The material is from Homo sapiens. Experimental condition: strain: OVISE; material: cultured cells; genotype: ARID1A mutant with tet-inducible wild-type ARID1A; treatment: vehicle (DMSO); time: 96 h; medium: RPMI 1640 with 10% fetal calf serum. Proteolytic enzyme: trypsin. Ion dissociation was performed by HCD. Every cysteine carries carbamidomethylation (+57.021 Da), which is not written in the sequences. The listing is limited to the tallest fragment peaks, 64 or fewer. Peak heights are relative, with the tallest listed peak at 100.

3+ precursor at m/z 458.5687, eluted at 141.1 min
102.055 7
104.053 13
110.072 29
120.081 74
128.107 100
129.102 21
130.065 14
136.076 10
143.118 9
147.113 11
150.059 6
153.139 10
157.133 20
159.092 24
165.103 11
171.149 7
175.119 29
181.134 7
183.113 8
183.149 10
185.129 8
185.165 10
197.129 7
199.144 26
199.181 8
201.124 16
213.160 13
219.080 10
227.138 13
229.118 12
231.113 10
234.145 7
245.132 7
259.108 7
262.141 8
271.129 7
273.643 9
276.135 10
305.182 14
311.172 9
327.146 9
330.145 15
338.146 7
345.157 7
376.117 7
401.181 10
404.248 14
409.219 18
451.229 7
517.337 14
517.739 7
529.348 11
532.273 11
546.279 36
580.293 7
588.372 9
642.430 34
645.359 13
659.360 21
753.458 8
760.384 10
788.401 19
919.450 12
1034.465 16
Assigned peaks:
* 175.119 = y1 +R
* 409.219 = y3 +AY
* 546.279 = y4 +H
* 273.643 = y4²⁺
* 659.360 = y5 +I
* 788.401 = y6 +E
* 919.450 = y7 +M
* 1034.465 = y8 +D
* 517.739 = y8²⁺
* 227.138 = b2 +[Acetyl]-LA
* 451.229 = y7-H2O²⁺
* 128.107 = a1
* 199.144 = a2
* 376.117 = int(DME)
* 102.055 = immonium E
* 104.053 = immonium M
* 110.072 = immonium H
* 136.076 = immonium Y
Top candidate: [Acetyl]-LALDMEIHAYR (0.99)
Chemical formula: C61H96N16O18S | Calculated monoisotopic mass: 1372.6809 Da | Explained intensity: 40% | Bonds covered: 8 of 10 | Protein: Prelamin-A/C (LMNA, P02545) | Residues whose order the peaks leave open: L1-A2, A9-Y10